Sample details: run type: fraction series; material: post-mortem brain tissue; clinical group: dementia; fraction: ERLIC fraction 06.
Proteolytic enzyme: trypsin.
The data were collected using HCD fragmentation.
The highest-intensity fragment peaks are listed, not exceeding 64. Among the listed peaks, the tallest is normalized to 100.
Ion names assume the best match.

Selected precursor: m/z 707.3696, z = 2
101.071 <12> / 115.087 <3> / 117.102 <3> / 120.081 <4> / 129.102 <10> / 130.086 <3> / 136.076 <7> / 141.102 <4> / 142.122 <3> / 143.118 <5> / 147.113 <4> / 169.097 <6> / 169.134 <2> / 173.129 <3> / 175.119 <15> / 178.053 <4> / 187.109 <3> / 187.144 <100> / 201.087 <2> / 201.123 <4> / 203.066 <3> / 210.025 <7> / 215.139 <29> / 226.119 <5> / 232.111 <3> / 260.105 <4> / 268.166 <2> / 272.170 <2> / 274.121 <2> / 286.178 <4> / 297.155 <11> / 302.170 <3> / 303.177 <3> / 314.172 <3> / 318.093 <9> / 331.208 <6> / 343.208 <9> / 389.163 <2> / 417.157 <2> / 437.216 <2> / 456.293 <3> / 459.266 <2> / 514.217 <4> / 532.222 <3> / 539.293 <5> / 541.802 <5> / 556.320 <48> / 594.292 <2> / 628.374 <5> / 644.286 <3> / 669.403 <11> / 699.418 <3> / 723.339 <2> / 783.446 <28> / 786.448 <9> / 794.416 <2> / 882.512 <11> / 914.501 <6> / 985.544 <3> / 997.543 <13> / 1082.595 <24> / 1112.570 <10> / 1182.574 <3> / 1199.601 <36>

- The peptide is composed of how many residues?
  It has 13 residues.

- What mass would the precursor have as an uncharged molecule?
  The neutral mass is 1412.725 Da, from (m/z − 1.00728) × 2.

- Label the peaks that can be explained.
  175.119 -> y1 +R, 331.208 -> y3 +GV, 459.266 -> y4 +Q, 556.320 -> y5 +P, 669.403 -> y6 +L, 783.446 -> y7 +N, 882.512 -> y8 +V, 997.543 -> y9 +N[Deamidated], 1112.570 -> y10 +D, 1199.601 -> y11 +S, 215.139 -> b2 +TL, 302.170 -> b3 +S, 532.222 -> b5 +DN[Deamidated], 539.293 -> y5-NH3, 1182.574 -> y11-NH3, 514.217 -> b5-H2O, 187.144 -> a2, 173.129 -> LS-CO internal, 201.123 -> LS internal, 203.066 -> SD internal, 226.119 -> PQ internal, 318.093 -> SDN[Deamidated] internal, 101.071 -> imm Q

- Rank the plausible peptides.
  TLSDN[Deamidated]VNLPQGVR
Estimated probability: 99%
Other candidates: n/a

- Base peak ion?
  The m/z 187.144 peak is a2, meaning the first 2 residues (TL), charge 1+, minus CO.